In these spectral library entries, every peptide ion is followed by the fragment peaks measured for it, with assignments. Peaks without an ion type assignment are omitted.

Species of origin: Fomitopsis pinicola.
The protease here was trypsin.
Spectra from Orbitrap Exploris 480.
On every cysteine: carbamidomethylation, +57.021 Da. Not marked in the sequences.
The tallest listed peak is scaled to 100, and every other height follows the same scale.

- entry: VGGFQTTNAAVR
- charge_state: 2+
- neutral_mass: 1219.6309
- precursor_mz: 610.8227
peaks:
(732.398 100.0) = y7
(120.081 64.3) = immonium F
(860.461 60.4) = y8
(175.119 35.9) = y1
(1121.563 35.9) = y11
(631.353 34.3) = y6
(214.119 33.9) = b3
(843.439 22.2) = y8-NH3
(129.102 19.7) = a2
(530.306 19.1) = y5
(157.097 16.1) = b2
//
Confidence in the match: almost certain, 99%

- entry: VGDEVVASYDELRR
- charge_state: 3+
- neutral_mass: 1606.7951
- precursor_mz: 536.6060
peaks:
(754.872 100.0) = y13++
(554.793 50.7) = y9++
(175.119 38.5) = y1
(668.844 35.6) = y11++
(604.326 35.2) = y10++
(726.360 29.1) = y12++
(129.102 28.8) = a2
(505.260 23.5) = y8++
(272.125 19.8) = b3
(157.097 19.0) = b2
(302.099 17.7) = int(GDE)
(171.113 17.1) = int(VA)
(136.076 15.8) = immonium Y
(401.167 14.6) = b4
(245.077 14.5) = int(DE)
(921.445 13.8) = y7-NH3
(143.118 12.8) = int(VA-CO)
(992.484 12.7) = y8-NH3
(287.177 11.9) = y4++
(1091.546 10.1) = y9-NH3
(383.153 9.0) = b4-H2O
(229.119 8.7) = int(EV)
(173.055 8.5) = int(GD)
(373.174 8.1) = a4
(199.144 7.9) = int(VV)
(201.124 7.8) = int(EV-CO)
(573.347 7.8) = y4
(746.362 6.8) = y13-NH3++
//
Confidence in the match: almost certain, 99%